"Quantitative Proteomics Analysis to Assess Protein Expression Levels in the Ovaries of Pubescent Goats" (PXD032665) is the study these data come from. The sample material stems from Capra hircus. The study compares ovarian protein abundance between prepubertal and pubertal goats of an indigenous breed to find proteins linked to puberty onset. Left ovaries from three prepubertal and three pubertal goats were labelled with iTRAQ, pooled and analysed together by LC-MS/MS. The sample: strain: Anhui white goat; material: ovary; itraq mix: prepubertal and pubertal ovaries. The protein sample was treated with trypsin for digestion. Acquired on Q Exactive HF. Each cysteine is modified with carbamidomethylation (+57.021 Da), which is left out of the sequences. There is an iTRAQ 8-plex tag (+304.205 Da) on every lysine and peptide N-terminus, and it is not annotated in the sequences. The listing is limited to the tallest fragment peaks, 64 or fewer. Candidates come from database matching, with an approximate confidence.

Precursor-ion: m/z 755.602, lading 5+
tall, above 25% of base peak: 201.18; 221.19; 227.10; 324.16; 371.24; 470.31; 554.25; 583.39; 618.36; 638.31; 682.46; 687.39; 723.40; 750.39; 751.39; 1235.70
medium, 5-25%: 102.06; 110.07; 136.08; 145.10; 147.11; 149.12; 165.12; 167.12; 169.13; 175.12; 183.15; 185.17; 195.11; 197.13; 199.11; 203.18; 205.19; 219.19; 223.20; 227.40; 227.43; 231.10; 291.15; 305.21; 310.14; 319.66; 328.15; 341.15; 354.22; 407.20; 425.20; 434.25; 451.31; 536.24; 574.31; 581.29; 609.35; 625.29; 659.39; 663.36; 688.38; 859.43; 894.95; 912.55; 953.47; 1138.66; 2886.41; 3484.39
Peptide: EM(ox)GLPPETEAVLDKDM(ox)AAPPETEVIVPVR 0.90
Modifications: oxidation on M2 and oxidation on M16
Chemical formula: C151[13C]14H273N39[15N]2O54S2
Calculated monoisotopic mass: 3772.9728 Da
Source protein: Microtubule-associated protein (MAP4, A0A452EJF0)
Observed mass: 3772.974 Da
What each peak is: 102.06 is immonium E, 175.12 is y1, 310.14 is PET-H2O internal, 324.16 is PPE internal, 328.15 is PET internal, 354.22 is y3-NH3, 371.24 is y3, 425.20 is PPET internal, 434.25 is b1, 470.31 is y4, 554.25 is PPETE internal, 574.31 is b3-CH4SO, 581.29 is b2, 583.39 is y5, 609.35 is y11-H2O++, 618.36 is y11++, 638.31 is b3, 663.36 is DKD internal, 682.46 is y6, 687.39 is b4-CH4SO, 723.40 is a4, 751.39 is b4, 912.55 is y8, 1138.66 is y10, 1235.70 is y11